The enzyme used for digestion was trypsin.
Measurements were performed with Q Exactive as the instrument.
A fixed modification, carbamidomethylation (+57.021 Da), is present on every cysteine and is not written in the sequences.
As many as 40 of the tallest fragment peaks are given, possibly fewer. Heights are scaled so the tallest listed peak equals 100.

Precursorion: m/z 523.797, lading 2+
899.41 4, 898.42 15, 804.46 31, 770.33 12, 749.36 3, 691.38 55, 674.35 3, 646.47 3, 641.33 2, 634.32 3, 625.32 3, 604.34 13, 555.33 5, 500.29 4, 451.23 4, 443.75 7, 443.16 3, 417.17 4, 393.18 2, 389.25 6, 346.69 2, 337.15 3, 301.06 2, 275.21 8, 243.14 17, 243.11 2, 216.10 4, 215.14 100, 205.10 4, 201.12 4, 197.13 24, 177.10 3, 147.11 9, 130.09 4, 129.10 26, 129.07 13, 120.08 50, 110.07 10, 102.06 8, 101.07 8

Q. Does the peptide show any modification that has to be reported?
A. No, there is none to report.

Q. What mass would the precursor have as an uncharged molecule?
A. Mass (neutral) 1045.579 Da, computed as (m/z − 1.00728) × 2.

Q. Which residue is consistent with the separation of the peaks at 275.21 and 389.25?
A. A difference of 114.04 is observed; it matches asparagine (N), residue mass 114.04.

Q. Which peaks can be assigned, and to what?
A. [(147.11, "y1"), (275.21, "y2"), (389.25, "y3"), (604.34, "y5"), (691.38, "y6"), (804.46, "y7"), (243.14, "b2"), (129.10, "y1-H2O"), (130.09, "y1-NH3"), (500.29, "y4-NH3"), (674.35, "y6-NH3"), (641.33, "b6-NH3"), (102.06, "a1"), (215.14, "a2"), (201.12, "internal IS"), (216.10, "internal SQ"), (243.11, "internal QN"), (417.17, "internal SSQN"), (101.07, "immonium Q")]

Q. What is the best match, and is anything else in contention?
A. EIISSQNKK
Assignment confidence: 0.99

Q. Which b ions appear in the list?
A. b2.

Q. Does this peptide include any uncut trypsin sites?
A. Missed sites: 1, after K8.